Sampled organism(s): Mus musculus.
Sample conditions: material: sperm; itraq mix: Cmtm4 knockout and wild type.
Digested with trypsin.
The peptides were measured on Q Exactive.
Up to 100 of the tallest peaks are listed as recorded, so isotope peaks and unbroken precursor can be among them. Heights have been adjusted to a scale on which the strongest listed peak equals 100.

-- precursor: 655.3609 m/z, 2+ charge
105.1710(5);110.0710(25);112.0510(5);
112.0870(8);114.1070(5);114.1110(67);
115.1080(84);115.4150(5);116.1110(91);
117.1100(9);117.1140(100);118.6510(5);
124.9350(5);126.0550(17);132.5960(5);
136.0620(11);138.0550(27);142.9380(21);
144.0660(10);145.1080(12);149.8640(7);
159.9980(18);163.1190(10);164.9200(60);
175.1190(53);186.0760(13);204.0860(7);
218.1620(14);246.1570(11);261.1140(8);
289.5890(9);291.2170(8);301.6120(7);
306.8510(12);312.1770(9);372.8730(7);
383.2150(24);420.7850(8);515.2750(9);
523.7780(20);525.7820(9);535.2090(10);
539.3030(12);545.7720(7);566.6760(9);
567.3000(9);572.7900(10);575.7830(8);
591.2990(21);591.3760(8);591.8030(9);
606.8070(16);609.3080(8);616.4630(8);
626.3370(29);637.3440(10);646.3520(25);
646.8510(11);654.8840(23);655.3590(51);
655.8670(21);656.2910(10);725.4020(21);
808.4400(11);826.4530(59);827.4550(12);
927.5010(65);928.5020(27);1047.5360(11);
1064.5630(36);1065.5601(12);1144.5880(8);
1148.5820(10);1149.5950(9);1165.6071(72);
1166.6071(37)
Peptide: [iTRAQ4plex]-THTTVSGVAHR
Confidence: 99%
PTMs: an iTRAQ 4-plex tag on the N-terminus
Calculated mass: 1308.7020 Da
Error: +4.0 ppm
Explained intensity: 60%
Cleavages seen: 9 of 10
Organism: Mus musculus
Observed mass: 1308.707 Da
Residues whose order the peaks leave open: G7-V8
Fragment matches:
  110.0710 H immonium
  112.0870 R-NH3 immonium
  114.1070 reporter
  114.1110 reporter
  115.1080 reporter
  116.1110 reporter
  117.1100 reporter
  117.1140 reporter
  145.1080 tag ion
  175.1190 y1
  218.1620 a1
  246.1570 b1
  312.1770 y2
  383.2150 b2
  523.7780 y10-H2O^2
  539.3030 y5
  567.3000 b4-H2O
  609.3080 y6-NH3
  626.3370 y6
  646.3520 parent-H2O^2
  646.8510 parent-H2O^2 M+1
  655.3590 parent^2
  725.4020 y7
  808.4400 y8-H2O
  826.4530 y8
  827.4550 y8 M+1
  927.5010 b8
  928.5020 b8 M+1
  1047.5360 y10-NH3
  1064.5630 y10
  1065.5601 y10 M+1